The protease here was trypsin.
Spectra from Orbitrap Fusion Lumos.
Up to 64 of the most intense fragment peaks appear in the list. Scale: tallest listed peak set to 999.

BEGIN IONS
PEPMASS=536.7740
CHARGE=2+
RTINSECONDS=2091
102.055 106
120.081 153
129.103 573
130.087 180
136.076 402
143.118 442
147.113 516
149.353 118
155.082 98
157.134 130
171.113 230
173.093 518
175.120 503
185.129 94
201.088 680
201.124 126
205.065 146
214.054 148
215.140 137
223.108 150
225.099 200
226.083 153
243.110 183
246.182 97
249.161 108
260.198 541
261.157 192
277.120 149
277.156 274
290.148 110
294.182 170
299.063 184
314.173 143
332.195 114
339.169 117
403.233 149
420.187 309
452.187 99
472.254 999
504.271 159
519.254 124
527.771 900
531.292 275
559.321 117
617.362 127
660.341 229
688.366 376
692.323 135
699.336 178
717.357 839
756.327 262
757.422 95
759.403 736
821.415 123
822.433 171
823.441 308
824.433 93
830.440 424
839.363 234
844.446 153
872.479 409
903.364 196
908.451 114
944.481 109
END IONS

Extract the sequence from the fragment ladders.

At charge 2+, a precursor m/z of 536.7740 gives a neutral mass of 1071.533 Da.

Stepping through the y ions from the C-terminus, beginning from water plus a proton (19.018):
y1 175.120: +156.102 = R
y2 290.148: +115.028 = D
y3 403.233: +113.085 = L/I
y4 531.292: +128.059 = Q
y5 660.341: +129.049 = E
y6 717.357: +57.016 = G
y7 830.440: +113.083 = L/I
y8 944.481: +114.041 = N
How far from the last y ion to MH+? 128.06 = Q

So the match is QNLGEQLDR, and its mass works out to 1071.531 Da. The steps do not tell L from I, so the letters chosen there are not shown by the ladders.

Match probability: 99%
Labelled peaks: imm. E = 102.06; y1 = 175.12; b2-H2O = 225.10; b2-NH3 = 226.08; b2 = 243.11; y2 = 290.15; b3-NH3 = 339.17; y3 = 403.23; prec-H2O(2+) = 527.77; y4 = 531.29; y5 = 660.34; y6 = 717.36; y7 = 830.44; y8 = 944.48